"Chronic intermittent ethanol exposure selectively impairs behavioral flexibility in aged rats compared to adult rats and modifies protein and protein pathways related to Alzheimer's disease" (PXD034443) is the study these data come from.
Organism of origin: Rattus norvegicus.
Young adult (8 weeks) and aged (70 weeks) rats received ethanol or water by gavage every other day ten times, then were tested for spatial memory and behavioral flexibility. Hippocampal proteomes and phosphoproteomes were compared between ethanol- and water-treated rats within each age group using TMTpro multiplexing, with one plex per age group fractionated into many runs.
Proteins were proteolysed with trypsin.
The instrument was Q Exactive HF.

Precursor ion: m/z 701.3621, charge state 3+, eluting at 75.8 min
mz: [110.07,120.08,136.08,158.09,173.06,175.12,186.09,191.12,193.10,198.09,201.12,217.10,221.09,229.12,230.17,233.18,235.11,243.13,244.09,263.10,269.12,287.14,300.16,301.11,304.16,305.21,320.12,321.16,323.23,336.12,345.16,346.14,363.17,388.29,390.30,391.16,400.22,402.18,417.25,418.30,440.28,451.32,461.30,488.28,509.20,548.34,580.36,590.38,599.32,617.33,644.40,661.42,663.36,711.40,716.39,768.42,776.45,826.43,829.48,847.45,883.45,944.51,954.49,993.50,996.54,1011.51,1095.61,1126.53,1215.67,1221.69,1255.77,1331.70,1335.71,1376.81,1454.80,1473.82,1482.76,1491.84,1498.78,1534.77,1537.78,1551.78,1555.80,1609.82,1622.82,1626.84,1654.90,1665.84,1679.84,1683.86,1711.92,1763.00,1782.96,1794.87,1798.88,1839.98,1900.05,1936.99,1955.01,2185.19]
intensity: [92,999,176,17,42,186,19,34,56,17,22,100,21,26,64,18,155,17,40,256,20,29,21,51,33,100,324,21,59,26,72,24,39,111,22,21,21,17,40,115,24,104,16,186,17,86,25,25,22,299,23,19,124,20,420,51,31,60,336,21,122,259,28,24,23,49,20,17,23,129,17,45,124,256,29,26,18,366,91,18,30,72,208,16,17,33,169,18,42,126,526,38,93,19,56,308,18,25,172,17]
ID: FDGAGYDK(tmtpro)DLVEALER (99%)
PTMs: a TMTpro tag on K8
Formula: C87[13C]7H145N21[15N]2O31
Precursor error: -0.4 ppm
Matched intensity: 73%
Bond coverage: 15 of 15
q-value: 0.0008
Protein match: Katanin p60 ATPase-containing subunit A-like 1 (Katnal1, Q5XIK7)
Location: 179-194
Protein's organism: Rattus norvegicus
Order taken from the database: none
Peaks accounted for: 120.08 -> F immonium, 136.08 -> Y immonium, 158.09 -> y1-NH3, 173.06 -> internal DG, 175.12 -> y1, 186.09 -> internal GAG, 193.10 -> internal GY-CO, 201.12 -> internal DL-CO, 221.09 -> internal GY, 229.12 -> internal DL, 235.11 -> a2, 243.13 -> internal LE, 244.09 -> internal DGA, 263.10 -> b2, 287.14 -> y2-NH3, 300.16 -> internal VEA, 301.11 -> internal DGAG, 304.16 -> y2, 305.21 -> tag ion, 320.12 -> b3, 336.12 -> internal GYD, 363.17 -> a4, 391.16 -> b4, 400.22 -> y3-NH3, 417.25 -> y3, 488.28 -> y4, 548.34 -> internal DK(tmtpro), 599.32 -> y5-H2O, 617.33 -> y5, 661.42 -> internal K(tmtpro)DL, 663.36 -> internal DK(tmtpro)D, 711.40 -> internal YDK(tmtpro), 716.39 -> y6, 768.42 -> internal GYDK(tmtpro), 776.45 -> internal DK(tmtpro)DL, 826.43 -> internal YDK(tmtpro)D, 829.48 -> y7, 847.45 -> y12-H2O++, 944.51 -> y8, 1376.81 -> y9, 1473.82 -> y10-H2O, 1491.84 -> y10, 1654.90 -> y11, 1711.92 -> y12, 1782.96 -> y13, 1839.98 -> y14, 1936.99 -> y15-H2O, 1955.01 -> y15